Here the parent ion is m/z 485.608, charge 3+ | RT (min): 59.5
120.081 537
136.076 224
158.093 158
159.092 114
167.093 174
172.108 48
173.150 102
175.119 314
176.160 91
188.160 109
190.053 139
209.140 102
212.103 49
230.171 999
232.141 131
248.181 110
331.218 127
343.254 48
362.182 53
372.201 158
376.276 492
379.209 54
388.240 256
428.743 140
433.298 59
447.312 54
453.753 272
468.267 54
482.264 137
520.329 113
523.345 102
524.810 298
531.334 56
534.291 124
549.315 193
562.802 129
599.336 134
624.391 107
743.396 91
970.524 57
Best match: [TMT6plex]-TGPNLH[Carbamidomethyl]GLFGR, probability 0.90
Modified residues: a TMT 6/10/11-plex tag on the N-terminus and carbamidomethylation on H6 | Theoretical neutral mass: 1453.7993 Da | Explained intensity: 61% | Backbone bonds with an ion: 10 of 10 | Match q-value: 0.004 | Observed mass: 1453.802 Da | Stretches of unproven order: none
Annotation: 120.081 imm(F), 158.093 y1-NH3, 175.119 y1, 212.103 internal-PN, 230.171 cleaved tag, 232.141 y2, 331.218 b1, 362.182 y3-NH3, 372.201 y6^2, 379.209 y3, 388.240 b2, 428.743 y7^2, 453.753 b6^2, 482.264 b7^2, 534.291 y9^2, 549.315 y5, 562.802 y10^2, 599.336 b4, 743.396 y6, 970.524 y8

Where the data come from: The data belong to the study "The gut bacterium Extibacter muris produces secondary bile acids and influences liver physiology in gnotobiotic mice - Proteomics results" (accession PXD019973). The sample was sourced from Mus musculus. The sample: material: liver. The proteins underwent trypsin digestion. The mass spectrometer used for acquisition was Q Exactive HF.